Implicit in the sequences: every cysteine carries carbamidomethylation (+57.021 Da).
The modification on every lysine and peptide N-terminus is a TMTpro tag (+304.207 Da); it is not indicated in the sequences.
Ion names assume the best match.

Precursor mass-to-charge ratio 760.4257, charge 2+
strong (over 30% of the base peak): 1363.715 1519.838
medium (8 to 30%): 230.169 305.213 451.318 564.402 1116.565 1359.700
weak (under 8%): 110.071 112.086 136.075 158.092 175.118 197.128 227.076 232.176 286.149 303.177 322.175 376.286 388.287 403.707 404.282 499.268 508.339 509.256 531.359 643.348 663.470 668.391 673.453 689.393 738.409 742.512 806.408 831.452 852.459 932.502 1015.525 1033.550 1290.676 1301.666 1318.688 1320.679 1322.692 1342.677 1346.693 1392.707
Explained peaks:
Imm-R-17	112.086
Imm-Y	136.075
y1-17	158.092
y1	175.118
y3-17	286.149
y3	303.177
intact tag	305.213
a1	376.286
b1	404.282
b3	668.391
y7	689.393
b4	831.452
y8	852.459
b5	932.502
y9	1015.525
b6	1033.550
y10	1116.565
parent	1519.838
Candidate peptides:
#1 VTYYTTIAGAR | 99%
Elemental formula: C63[13C]7H111N15[15N]2O20
Theoretical neutral mass: 1518.8367 Da
Bond coverage: 8 of 10
Residues whose order the peaks leave open: I7-A8, G9-A10

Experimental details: Digestion enzyme: trypsin. Data acquired on Orbitrap Exploris 480. Processing: isotope clusters collapsed and converted to charge 1; other peaks left as measured.